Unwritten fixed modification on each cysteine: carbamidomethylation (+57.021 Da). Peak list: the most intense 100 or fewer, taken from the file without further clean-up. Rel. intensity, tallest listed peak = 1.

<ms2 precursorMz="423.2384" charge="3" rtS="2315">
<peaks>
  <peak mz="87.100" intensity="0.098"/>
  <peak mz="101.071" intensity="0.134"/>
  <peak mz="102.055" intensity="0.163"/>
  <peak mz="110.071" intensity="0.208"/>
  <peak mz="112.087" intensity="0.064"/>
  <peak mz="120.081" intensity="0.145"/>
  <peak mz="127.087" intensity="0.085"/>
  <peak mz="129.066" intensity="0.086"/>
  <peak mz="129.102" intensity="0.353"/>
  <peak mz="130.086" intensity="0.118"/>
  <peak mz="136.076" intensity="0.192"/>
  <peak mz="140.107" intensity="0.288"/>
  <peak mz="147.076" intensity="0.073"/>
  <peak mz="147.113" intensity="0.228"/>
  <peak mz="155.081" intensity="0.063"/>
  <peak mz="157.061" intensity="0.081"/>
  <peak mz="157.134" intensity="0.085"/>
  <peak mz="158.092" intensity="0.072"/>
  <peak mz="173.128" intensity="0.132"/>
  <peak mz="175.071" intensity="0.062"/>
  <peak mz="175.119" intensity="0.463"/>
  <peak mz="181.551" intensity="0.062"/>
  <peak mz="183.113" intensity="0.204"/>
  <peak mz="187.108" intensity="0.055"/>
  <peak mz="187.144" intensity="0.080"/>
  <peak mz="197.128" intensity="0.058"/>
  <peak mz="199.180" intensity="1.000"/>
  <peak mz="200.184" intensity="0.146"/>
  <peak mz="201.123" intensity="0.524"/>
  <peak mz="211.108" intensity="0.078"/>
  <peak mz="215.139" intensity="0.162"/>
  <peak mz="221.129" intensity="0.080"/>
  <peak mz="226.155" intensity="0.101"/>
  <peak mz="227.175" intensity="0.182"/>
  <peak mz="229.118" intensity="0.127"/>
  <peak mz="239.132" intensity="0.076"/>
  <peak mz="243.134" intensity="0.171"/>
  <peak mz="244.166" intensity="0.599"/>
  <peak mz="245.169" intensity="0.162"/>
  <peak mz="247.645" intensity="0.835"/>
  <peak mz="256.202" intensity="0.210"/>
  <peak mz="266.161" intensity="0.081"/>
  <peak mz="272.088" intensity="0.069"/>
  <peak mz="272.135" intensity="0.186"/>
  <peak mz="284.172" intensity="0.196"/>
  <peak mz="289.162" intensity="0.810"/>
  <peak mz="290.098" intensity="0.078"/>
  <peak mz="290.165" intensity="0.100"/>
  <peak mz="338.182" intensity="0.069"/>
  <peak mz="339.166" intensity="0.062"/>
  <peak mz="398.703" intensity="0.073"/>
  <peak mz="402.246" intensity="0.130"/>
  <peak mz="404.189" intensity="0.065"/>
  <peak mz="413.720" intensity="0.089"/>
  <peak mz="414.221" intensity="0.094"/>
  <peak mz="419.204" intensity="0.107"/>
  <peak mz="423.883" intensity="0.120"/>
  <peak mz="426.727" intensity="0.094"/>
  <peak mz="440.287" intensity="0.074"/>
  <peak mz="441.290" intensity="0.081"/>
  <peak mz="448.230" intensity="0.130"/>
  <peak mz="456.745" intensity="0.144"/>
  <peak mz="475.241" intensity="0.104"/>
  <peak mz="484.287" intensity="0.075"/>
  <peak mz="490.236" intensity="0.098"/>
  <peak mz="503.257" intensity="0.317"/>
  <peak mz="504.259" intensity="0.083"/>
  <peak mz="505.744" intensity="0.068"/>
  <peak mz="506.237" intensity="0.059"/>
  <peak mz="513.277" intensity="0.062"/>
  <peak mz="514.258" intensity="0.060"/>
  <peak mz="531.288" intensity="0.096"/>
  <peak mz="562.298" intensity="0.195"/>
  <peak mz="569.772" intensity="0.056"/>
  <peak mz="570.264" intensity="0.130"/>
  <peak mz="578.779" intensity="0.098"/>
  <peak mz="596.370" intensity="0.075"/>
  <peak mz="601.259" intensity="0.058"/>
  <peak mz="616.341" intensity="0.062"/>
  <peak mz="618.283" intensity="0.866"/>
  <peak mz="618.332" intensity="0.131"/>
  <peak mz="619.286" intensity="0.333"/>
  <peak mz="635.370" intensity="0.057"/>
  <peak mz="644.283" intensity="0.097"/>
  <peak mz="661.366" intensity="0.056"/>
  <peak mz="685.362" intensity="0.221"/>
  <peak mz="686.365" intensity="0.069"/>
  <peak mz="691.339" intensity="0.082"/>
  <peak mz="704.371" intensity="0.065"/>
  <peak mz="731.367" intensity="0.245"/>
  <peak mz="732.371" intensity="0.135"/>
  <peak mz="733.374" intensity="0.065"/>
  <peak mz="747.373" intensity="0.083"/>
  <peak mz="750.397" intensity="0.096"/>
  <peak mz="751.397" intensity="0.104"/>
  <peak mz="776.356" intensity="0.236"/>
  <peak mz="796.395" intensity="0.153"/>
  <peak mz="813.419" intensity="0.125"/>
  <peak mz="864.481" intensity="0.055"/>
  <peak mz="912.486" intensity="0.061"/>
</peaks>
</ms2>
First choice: LIEVQSNSLHK, probability 0.99
Monoisotopic mass: 1266.6932 Da
Error: +0.1 ppm
Bonds covered: 7 of 10
From protein: Endoplasmic reticulum metallopeptidase 1 (ERMP1, Q7Z2K6)
Organism: Homo sapiens
Precursor neutral mass: 1266.693 Da
Assignments: 147.11 = y1; 284.17 = y2; 484.29 = y4; 685.36 = y6; 813.42 = y7; 912.49 = y8; 456.75 = y8²⁺; 227.18 = b2; 129.10 = y1-H2O; 130.09 = y1-NH3; 266.16 = y2-H2O; 796.40 = y7-NH3; 398.70 = y7-NH3²⁺; 448.23 = y8-NH3²⁺; 199.18 = a2; 101.07 = imm Q; 102.06 = imm E; 110.07 = imm H; 200.18 = a2 iso1; 686.37 = y6 iso1
Likely interfering peptide: LLDVDNR, charge 2, m/z 422.73; its peaks: 175.12 = y1; 289.16 = y2; 404.19 = y3; 503.26 = y4; 618.28 = y5; 731.37 = y6

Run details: The study's record names Escherichia coli and Homo sapiens. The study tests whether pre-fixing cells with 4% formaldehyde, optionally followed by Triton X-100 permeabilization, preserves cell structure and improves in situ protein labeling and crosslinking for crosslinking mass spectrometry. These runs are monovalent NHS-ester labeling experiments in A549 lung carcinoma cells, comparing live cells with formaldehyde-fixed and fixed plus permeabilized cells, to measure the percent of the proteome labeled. The sample: strain: A549; material: cells; treatment: 4% formaldehyde fixation; dose: 1 mM labeling reagent; time: 30 min labeling; medium: Ham's F-12K with 10% FBS. The peptides come from proteins digested with trypsin. Instrument: Orbitrap Eclipse; fragmentation: HCD.